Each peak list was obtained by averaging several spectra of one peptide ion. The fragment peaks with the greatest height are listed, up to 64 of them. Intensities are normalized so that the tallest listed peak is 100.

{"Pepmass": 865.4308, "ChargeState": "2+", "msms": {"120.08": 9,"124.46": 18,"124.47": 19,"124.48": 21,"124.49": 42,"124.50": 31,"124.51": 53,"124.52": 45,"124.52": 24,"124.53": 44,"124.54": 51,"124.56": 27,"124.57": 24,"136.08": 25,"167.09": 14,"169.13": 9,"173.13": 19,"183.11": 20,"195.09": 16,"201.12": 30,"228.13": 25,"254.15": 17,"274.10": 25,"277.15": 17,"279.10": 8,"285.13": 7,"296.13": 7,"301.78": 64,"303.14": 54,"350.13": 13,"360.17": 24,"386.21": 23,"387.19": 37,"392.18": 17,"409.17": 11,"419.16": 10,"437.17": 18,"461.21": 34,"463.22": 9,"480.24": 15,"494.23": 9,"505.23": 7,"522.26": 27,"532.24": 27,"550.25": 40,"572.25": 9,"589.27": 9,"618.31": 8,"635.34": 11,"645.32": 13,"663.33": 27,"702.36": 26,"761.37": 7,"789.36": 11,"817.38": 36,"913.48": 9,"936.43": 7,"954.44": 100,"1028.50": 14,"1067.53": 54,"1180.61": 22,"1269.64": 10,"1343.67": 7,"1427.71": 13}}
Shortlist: {"LSADYLIHDLQTGHF": "very high, 99%"}
Cleavages seen: 11 of 14; Residues whose order the peaks leave open: L1-S2, A3-D4, H14-F15
Assignments: 120.08 [F immonium] | 136.08 [Y immonium] | 167.09 [internal GH-CO] | 173.13 [a2] | 183.11 [b2-H2O] | 195.09 [internal GH] | 201.12 [b2] | 254.15 [b3-H2O] | 274.10 [internal SAD] | 277.15 [internal YL] | 279.10 [internal DY] | 285.13 [y2-H2O] | 296.13 [internal TGH] | 303.14 [y2] | 350.13 [internal ADY] | 360.17 [y3] | 387.19 [b4] | 392.18 [internal DYL] | 437.17 [internal SADY] | 461.21 [y4] | 463.22 [internal ADYL] | 494.23 [internal HDLQ] | 522.26 [a5] | 532.24 [b5-H2O] | 550.25 [b5] | 572.25 [y5-NH3] | 589.27 [y5] | 635.34 [a6] | 645.32 [b6-H2O] | 663.33 [b6] | 702.36 [y6] | 817.38 [y7] | 913.48 [b8] | 936.43 [y8-H2O] | 954.44 [y8] | 1028.50 [b9] | 1067.53 [y9] | 1180.61 [y10] | 1269.64 [b11] | 1343.67 [y11] | 1427.71 [b13]

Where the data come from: The sample was sourced from Escherichia coli. Precursors were fragmented using HCD.